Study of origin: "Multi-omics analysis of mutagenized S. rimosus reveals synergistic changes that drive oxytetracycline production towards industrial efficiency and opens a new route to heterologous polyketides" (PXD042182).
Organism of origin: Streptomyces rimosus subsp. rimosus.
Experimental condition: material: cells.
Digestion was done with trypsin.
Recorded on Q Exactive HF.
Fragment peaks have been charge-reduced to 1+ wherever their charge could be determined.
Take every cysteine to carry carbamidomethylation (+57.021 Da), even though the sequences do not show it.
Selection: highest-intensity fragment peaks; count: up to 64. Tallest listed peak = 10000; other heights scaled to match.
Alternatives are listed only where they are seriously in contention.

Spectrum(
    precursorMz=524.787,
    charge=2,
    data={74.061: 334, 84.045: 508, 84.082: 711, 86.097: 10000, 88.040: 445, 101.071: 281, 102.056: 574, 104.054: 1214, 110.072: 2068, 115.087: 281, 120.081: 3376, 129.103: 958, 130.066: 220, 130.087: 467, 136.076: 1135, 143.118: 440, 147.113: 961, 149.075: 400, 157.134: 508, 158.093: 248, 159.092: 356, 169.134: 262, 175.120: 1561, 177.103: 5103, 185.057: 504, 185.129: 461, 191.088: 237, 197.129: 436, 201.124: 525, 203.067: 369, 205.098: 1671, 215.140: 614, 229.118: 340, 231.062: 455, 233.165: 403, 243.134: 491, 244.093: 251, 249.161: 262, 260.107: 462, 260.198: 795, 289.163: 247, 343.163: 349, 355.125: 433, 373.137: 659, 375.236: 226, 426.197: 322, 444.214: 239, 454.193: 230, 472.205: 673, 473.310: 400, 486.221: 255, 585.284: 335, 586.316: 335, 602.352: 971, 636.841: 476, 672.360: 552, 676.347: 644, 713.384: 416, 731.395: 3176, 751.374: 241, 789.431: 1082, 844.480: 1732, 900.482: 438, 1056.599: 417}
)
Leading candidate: GFIEENVLK
Assignment confidence: high
Molecular formula: C48H77N11O15 | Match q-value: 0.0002 | Protein: Carrier domain-containing protein (SRIMR7_40035, A0ABY3ZDI2) | Position in protein: 12-20 | Stretches of unproven order: G1-F2, N6-V7
Ions assigned:
imm(E-H2O): 84.05
imm(K-NH3): 84.08
imm(L/I): 86.10
imm(E): 102.06
imm(F): 120.08
y1-H2O: 129.10
y1-NH3: 130.09
y1: 147.11
a2: 177.10
b2: 205.10
internal IE-CO: 215.14
internal IE: 243.13
internal EN: 244.09
y2: 260.20
internal ENV: 343.16
internal EEN-H2O: 355.13
internal EEN: 373.14
internal EENV: 472.21
y4: 473.31
internal IEEN: 486.22
y5: 602.35
y6-H2O: 713.38
y6: 731.40
y7: 844.48